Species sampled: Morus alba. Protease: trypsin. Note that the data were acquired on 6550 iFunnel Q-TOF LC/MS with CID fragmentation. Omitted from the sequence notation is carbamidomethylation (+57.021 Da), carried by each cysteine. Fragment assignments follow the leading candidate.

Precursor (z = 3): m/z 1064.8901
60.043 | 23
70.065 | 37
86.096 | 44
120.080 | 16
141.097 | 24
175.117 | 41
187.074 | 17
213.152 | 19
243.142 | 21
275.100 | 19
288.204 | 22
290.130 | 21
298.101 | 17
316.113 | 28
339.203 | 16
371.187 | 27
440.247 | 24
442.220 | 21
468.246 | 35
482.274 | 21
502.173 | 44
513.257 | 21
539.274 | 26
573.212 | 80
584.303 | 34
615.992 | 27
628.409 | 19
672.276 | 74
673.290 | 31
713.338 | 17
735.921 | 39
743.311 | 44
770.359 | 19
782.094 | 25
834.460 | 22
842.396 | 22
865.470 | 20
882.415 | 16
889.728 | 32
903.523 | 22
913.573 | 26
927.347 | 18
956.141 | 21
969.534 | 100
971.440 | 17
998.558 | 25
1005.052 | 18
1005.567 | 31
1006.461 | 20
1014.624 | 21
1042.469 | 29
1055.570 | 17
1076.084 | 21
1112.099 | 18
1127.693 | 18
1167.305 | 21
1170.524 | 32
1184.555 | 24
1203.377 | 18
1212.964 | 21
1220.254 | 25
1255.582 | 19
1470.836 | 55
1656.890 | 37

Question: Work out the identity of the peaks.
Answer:
175.117 → y1+ +R
288.204 → y2+ +L
628.409 → y5+ +QLV
913.573 → y8+ +TAL
1014.624 → y9+ +T
1127.693 → y10+ +I
1470.836 → y13+ +PMD
735.921 → y13++
1656.890 → y15+ +GE
969.534 → y18++ +PAL
1005.052 → y19++ +A
1076.084 → y21++ +AA
187.074 → b2+ +[+42.0106]-SG
316.113 → b3+ +E
502.173 → b5+ +EG
573.212 → b6+ +A
672.276 → b7+ +V
743.311 → b8+ +A
842.396 → b9+ +V
971.440 → b10+ +E
1042.469 → b11+ +A
1184.555 → b13+ +AA
1255.582 → b14+ +A
298.101 → b3-H2O+
339.203 → internal-PALG
468.246 → internal-PALGE
60.043 → imm. S
70.065 → imm. P
86.096 → imm. L/I

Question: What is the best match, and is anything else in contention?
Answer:
#1 [+42.0106]-SGEEGAVAVEAAAAPALGEPMDITTALQLVLR - firm

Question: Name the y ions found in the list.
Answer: y1, y2, y5, y8, y9, y10, y13, y15, y18, y19 and y21.

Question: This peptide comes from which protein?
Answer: 40S ribosomal protein S12 (L484_013506, W9R0I8, Morus notabilis), residues 2 to 33.

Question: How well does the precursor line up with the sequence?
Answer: The error is +3.2 ppm, given a calculated m/z of 1064.8867.